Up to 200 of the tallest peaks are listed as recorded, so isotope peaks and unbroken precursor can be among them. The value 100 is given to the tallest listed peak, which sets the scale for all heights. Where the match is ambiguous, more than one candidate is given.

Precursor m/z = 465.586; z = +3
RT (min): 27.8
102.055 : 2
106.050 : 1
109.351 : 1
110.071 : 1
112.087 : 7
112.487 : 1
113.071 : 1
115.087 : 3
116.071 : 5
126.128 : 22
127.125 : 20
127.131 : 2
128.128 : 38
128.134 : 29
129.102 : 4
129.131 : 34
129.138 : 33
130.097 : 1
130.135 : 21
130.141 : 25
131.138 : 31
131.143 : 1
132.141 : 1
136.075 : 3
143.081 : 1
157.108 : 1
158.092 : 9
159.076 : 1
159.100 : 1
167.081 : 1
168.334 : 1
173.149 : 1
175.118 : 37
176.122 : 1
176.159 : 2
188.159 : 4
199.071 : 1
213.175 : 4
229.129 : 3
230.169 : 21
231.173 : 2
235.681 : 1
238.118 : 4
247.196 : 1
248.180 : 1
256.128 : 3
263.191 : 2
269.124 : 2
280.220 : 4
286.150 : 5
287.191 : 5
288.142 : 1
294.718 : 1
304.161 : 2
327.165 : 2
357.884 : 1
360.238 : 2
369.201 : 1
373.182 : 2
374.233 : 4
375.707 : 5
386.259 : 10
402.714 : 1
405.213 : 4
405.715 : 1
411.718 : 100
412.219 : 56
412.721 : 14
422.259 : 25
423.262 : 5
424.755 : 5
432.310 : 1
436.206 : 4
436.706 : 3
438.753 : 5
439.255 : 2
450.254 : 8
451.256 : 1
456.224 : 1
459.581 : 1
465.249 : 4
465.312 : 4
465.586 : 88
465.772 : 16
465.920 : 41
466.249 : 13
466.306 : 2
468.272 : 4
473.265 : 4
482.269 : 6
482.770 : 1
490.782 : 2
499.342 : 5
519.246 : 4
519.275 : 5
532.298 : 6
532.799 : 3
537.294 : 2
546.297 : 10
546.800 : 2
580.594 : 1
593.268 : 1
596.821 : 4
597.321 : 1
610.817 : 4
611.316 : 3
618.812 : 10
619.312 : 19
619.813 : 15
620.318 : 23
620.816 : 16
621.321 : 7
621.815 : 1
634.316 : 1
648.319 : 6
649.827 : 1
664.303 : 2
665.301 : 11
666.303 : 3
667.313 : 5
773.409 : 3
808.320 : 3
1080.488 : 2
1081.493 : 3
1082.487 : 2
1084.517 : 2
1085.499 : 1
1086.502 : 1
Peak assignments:
465.586,p^3
465.920,p^3 isotope
128.128,reporter ion
175.118,y1
129.131,reporter ion
129.138,reporter ion
131.138,reporter ion
128.134,reporter ion
130.141,reporter ion
126.128,reporter ion
230.169,tag ion
130.135,reporter ion
127.125,reporter ion
546.297,b5^2
158.092,y1-NH3
112.087,imm. R-NH3
482.269,b4^2
438.753,b3^2
286.150,y2-H2O
610.817,b6^2
374.233,b2^2
473.265,b4-H2O^2
519.246,y4
808.320,y6
611.316,b6^2 isotope
304.161,y2
439.255,b3^2 isotope
127.131,reporter ion
102.055,imm. E
231.173,tag ion isotope
546.800,b5^2 isotope
537.294,b5-H2O^2
176.122,y1 isotope
482.770,b4^2 isotope
132.141,reporter ion isotope
459.581,p-H2O^3
131.143,reporter ion
157.108,y1-H2O
Potential peptides:
1. [TMT6plex]-K[TMT6plex]C[Carbamidomethyl]ESQER - near certain
Modified residues: a TMT 6/10/11-plex tag on the N-terminus, a TMT 6/10/11-plex tag on K1 and carbamidomethylation on C2
Formula: C51[13C]8H101N15[15N]2O19S
Theoretical neutral mass: 1393.7389 Da
Bonds covered: 6 of 6
Measured neutral mass: 1393.736 Da
Order taken from the database: none

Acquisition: The material is from Mus musculus. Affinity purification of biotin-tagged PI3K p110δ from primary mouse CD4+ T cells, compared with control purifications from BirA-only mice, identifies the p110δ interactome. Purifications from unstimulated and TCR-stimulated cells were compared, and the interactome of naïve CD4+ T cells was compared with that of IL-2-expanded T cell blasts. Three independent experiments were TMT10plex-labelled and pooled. Experimental condition: material: CD4+ T cell blasts; extract: streptavidin affinity purification; mixed: p110δ-AviTag vs control pull-down, unstimulated vs TCR-stimulated. The proteins underwent trypsin digestion. Spectra from Q Exactive Plus, fragmentation method HCD.